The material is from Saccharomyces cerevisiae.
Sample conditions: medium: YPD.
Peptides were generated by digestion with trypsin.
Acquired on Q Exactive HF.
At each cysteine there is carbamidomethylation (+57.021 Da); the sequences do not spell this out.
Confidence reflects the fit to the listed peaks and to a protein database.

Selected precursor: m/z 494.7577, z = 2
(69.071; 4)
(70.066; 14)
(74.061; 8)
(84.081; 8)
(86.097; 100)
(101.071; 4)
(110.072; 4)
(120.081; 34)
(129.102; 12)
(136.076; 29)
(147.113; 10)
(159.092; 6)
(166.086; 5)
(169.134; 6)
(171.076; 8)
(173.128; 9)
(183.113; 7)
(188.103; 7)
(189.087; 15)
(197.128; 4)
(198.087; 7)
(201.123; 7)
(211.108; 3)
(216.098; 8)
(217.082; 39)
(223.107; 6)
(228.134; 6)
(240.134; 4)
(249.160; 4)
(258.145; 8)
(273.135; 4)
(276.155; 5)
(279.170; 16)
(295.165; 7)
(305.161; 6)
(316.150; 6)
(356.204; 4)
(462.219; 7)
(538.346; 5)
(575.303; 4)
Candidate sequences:
  INWLGEEK	0.85
Modified residues: none | Chemical formula: C45H69N11O14 | Calculated mass: 987.5025 Da | Cleavages seen: 5 of 7 | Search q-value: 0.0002 | Taxon: Saccharomyces cerevisiae | Neutral mass: 987.501 Da | Cleavage: one end was not made by the enzyme
Assignments: 84.08 is immonium K-17; 86.10 is immonium L/I; 129.10 is y1-18; 147.11 is y1; 159.09 is immonium W; 211.11 is b2-17; 228.13 is b2; 258.15 is y2-18; 276.16 is y2; 462.22 is y4; 575.30 is y5